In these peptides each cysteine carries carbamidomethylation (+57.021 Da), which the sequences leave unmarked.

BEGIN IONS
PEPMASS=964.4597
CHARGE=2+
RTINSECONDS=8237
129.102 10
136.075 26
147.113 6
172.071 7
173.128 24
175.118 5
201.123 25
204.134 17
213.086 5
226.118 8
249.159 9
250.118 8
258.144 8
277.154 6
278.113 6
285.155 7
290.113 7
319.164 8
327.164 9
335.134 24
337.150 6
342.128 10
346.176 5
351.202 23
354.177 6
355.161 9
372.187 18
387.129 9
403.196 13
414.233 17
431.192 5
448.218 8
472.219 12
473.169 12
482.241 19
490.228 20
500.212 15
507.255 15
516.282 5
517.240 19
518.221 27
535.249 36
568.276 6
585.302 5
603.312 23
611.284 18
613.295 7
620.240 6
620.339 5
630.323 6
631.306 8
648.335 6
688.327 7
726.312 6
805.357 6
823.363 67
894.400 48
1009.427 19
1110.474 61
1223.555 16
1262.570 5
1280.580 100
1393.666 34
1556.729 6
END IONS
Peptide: SLGNYIGIADAPEEM(+15.99)FGK
Confidence: moderate, 70%
Lower-ranked matches: SLGNYIGIADAP(+15.99)EEMFGK, very low, 30%
Fragment matches, assuming the first: 147.11: y1; 204.13: y2; 351.20: y3; 1110.47: y10; 1223.56: y11; 1280.58: y12; 1393.67: y13; 1556.73: y14; 201.12: b2; 258.14: b3; 372.19: b4; 535.25: b5; 648.34: b6; 129.10: y1-H2O; 1262.57: y12-H2O; 354.18: b4-H2O; 355.16: b4-NH3; 517.24: b5-H2O; 518.22: b5-NH3; 630.32: b6-H2O; 631.31: b6-NH3; 688.33: b7-NH3; 173.13: a2; 507.26: a5; 620.34: a6; 172.07: int(GN); 249.16: int(YI-CO); 250.12: int(NY-CO); 277.15: int(YI); 278.11: int(NY); 285.16: int(LGN); 335.13: int(GNY); 448.22: int(LGNY); 136.08: immonium Y

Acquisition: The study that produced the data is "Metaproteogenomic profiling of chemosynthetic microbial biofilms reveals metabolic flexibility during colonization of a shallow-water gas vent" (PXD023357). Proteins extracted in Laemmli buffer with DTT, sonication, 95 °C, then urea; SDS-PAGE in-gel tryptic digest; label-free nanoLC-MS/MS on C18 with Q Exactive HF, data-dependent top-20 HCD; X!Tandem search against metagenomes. Conditions of this sample: organism: microbial mat metagenome (Epsilon- and Gammaproteobacteria); material: filamentous microbial biofilm; setting: shallow-water marine gas vent, about 3 m depth; extract: total protein, Laemmli buffer and urea, in-gel trypsin digest; method: label-free nanoLC-MS/MS, C18, Q Exactive HF, data-dependent acquisition. The enzyme used for digestion was trypsin.